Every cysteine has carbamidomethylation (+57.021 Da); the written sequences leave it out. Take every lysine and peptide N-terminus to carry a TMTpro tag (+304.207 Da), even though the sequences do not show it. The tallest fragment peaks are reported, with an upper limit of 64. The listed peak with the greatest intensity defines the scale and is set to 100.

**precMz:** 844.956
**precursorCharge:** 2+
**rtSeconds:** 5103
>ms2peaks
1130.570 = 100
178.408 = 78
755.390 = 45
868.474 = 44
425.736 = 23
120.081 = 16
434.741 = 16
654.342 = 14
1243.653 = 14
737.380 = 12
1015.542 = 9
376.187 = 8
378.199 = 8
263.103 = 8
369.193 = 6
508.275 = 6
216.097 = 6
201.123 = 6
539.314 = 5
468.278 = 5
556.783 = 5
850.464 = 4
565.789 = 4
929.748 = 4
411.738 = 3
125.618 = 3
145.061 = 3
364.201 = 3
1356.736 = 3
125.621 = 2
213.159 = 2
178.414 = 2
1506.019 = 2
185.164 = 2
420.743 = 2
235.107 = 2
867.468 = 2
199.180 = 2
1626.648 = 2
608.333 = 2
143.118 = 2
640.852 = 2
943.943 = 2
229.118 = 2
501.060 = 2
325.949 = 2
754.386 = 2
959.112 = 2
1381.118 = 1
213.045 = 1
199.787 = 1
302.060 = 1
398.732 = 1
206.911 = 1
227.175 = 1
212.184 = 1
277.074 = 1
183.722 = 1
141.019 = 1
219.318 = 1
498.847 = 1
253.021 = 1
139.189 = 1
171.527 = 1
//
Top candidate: YADTLFDILVAGS - very strong, 99%
Molecular formula: C72[13C]7H122N14[15N]2O24; Monoisotopic mass: 1687.8993 Da; Share of listed intensity explained: 61%; Cleavages seen: 9 of 12; Protein match: eIF5-mimic protein 1 (BZW2, Q9Y6E2); Residues: 64-76; Order not shown by the fragments: V10-S13
Explained peaks:
- b1, 468.278
- b2, 539.314
- b3, 654.342
- b4, 755.390
- b5, 868.474
- b6, 1015.542
- b7, 1130.570
- b8, 1243.653
- b9, 1356.736
- y2-H2O, 145.061
- y3-H2O, 216.097
- b4-H2O, 737.380
- b5-H2O, 850.464
- internal LV-CO, 185.164
- internal IL-CO, 199.180
- internal DI-CO, 201.123
- internal LV, 213.159
- internal IL, 227.175
- internal DI, 229.118
- internal FD-CO, 235.107
- internal FD, 263.103
- internal LFD, 376.187
- imm. F, 120.081

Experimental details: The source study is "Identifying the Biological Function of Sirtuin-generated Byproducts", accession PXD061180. Biological source: Homo sapiens. Conditions of this sample: strain: HCT116; material: cell lysate; extract: soluble fraction after 48-58 °C heat gradient; multiplexed treatments: water control, O-acetyl-ADP-ribose, ADP-ribose, nicotinamide, NAD, AMP (1 mM each). The digesting enzyme was trypsin. Peptides were fragmented with HCD and the spectra were recorded on Orbitrap Fusion Lumos.